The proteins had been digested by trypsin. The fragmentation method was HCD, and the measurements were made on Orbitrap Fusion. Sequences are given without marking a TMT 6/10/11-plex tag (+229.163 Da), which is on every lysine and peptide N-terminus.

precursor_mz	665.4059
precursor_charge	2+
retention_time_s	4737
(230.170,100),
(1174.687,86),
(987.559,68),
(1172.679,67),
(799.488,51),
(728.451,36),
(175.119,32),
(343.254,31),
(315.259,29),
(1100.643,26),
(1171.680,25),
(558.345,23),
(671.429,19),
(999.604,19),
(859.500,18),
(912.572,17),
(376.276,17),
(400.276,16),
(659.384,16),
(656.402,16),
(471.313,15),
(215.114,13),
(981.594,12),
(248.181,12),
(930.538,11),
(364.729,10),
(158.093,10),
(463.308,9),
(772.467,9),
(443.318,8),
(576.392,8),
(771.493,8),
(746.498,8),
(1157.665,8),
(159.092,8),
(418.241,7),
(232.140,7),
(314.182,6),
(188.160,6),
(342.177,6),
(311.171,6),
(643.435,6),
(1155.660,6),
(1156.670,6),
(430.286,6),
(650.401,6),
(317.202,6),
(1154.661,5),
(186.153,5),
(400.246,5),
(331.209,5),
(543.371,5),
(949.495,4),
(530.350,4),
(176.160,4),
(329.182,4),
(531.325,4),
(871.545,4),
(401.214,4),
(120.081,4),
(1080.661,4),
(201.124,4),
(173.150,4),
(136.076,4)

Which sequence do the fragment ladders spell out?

A neutral mass of 1328.797 Da follows from the precursor at m/z 665.4059 with charge 2+.

The y-ion series, read from the C-terminus, with a start of 19.018 (water plus a proton):
y1 175.119: +156.101 = R
y2 232.140: +57.021 = G
y3 331.209: +99.069 = V
y4 418.241: +87.032 = S
y5 531.325: +113.084 = L/I
y(n) 659.384: +128.059 = maybe Q, or A + G; order not shown
y(n) 772.467: +113.083 = L/I
y(n) 859.500: +87.033 = S
y(n) 930.538: +71.038 = A
y(n) 987.559: +57.021 = G
Gap from the last y ion to MH+: 342.25 = L/I with the terminal +229.16

Starting from a proton (1.007), the b series reads from the N-terminus:
b1 343.254: +342.247 = L/I with the terminal +229.16
b2 400.276: +57.022 = G
b3 471.313: +71.037 = A
b4 558.345: +87.032 = S
b5 671.429: +113.084 = L/I
b6 728.451: +57.022 = G
b7 799.488: +71.037 = A
b8 912.572: +113.084 = L/I
b9 999.604: +87.032 = S
From the last b ion to the whole peptide (MH+, less water): 312.19 = a gap consistent with R + R

Spectrum assigned to LGASLGALSVGR (calc. 1328.798 Da). These steps cannot tell L from I.

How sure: 0.99
Peak assignments:
| m/z | ion |
|---|---|
| 158.09 | y1-NH3 |
| 175.12 | y1 |
| 201.12 | int SL |
| 215.11 | y2-NH3 |
| 230.17 | intact tag |
| 232.14 | y2 |
| 314.18 | y3-NH3 |
| 315.26 | a1 |
| 329.18 | int GASL |
| 331.21 | y3 |
| 343.25 | b1 |
| 400.28 | b2 |
| 401.21 | y4-NH3 |
| 418.24 | y4 |
| 443.32 | a3 |
| 471.31 | b3 |
| 530.35 | a4 |
| 531.33 | y5 |
| 558.35 | b4 |
| 643.44 | a5 |
| 656.40 | precursor-H2O++ |
| 659.38 | y7 |
| 671.43 | b5 |
| 728.45 | b6 |
| 771.49 | a7 |
| 772.47 | y8 |
| 799.49 | b7 |
| 859.50 | y9 |
| 912.57 | b8 |
| 930.54 | y10 |
| 981.59 | b9-H2O |
| 987.56 | y11 |
| 999.60 | b9 |
| 1080.66 | b10-H2O |